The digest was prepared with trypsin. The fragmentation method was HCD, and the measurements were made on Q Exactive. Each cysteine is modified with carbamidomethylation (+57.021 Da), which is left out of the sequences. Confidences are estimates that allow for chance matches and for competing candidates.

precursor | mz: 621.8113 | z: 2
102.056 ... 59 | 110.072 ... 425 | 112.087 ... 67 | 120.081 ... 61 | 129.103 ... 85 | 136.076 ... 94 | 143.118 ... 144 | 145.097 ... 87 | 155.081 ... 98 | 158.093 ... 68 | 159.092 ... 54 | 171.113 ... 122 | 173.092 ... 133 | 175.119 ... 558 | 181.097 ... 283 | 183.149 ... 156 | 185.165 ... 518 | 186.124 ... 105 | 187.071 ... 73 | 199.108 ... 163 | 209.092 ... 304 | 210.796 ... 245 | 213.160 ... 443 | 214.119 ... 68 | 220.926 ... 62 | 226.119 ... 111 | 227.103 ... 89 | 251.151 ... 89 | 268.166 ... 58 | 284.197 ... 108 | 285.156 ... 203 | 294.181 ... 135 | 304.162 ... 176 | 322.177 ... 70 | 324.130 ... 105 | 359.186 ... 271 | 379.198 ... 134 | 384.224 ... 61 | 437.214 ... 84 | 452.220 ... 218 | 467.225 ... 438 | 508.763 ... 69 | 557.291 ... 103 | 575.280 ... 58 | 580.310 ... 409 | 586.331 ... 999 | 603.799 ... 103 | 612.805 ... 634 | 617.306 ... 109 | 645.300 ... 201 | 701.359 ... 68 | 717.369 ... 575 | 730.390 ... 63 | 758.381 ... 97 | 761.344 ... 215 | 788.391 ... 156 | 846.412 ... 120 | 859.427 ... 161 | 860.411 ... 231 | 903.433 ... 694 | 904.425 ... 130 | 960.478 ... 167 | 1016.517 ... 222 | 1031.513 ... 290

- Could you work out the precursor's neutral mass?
  Mass (neutral) 1241.608 Da, computed as (m/z − 1.00728) × 2.

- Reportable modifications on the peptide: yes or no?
  Modifications to report: none.

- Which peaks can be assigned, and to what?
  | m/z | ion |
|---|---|
| 903.433 | y7 |
| 612.805 | prec-18^2 |
| 717.369 | y5 |
| 175.119 | y1 |
| 467.225 | y3 |
| 110.072 | H immonium |
| 580.310 | y4 |
| 209.092 | b2-18 |
| 359.186 | y5^2 |
| 1016.517 | y8 |
| 452.220 | y7^2 |
| 645.300 | b6-18 |
| 304.162 | y2 |
| 199.108 | a2 |
| 143.118 | internal IG-28 |
| 379.198 | b4-18 |
| 171.113 | internal IG |
| 846.412 | y6 |
| 324.130 | internal GEH |
| 557.291 | y9^2 |
| 758.381 | b7-18 |
| 136.076 | Y immonium |
| 227.103 | b2 |
| 251.151 | internal HL |
| 437.214 | internal IGEH |
| 187.071 | internal GE |
| 322.177 | b3-18 |
| 508.763 | y8^2 |
| 158.093 | y1-17 |
| 112.087 | R-17 immonium |
| 102.056 | a1 |
| 268.166 | internal PIG |

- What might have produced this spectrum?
  EPIGEHLYER
Assignment confidence: 99%
Other candidates: none close